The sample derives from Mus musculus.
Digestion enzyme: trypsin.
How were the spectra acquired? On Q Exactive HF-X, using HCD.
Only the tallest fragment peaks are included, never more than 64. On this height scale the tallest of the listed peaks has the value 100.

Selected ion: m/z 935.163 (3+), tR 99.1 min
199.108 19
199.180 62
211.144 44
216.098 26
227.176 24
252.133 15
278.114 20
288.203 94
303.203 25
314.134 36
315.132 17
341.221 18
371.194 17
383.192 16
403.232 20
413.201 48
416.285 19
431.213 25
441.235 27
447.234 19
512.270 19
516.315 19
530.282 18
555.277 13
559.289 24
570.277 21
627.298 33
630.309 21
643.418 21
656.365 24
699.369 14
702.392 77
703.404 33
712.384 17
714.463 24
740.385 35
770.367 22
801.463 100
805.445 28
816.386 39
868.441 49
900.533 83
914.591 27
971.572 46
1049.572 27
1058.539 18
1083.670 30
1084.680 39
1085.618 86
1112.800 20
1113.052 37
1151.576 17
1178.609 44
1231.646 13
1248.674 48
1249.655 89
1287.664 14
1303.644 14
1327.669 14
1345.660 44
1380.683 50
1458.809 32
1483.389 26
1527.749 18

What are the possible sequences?
ETTVVWDKVTGEPLYNAVVWLDLR
ID confidence: 99%

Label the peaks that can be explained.
PL internal 211.144, YN internal 278.114, y2 288.203, b3-H2O 314.134, y3 403.232, b4-H2O 413.201, b4 431.213, b5-H2O 512.270, y4 516.315, b5 530.282, PLYNA internal 559.289, y5 702.392, y6 801.463, y7 900.533, y8 971.572, b9 1058.539, y9 1085.618, y20-NH3++ 1178.609, y10-NH3 1231.646, y10 1248.674, b12-H2O 1327.669, b12 1345.660, y12 1458.809

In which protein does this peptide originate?
Glycerol kinase (Gk, Q64516), residues 95 to 118.

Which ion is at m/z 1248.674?
Assignment for m/z 1248.674: y10, i.e. the last 10 residues (YNAVVWLDLR), charge 1+.

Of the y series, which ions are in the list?
y2, y3, y4, y5, y6, y7, y8, y9, y10 and y12.

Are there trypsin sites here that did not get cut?
The count is 1, after K8.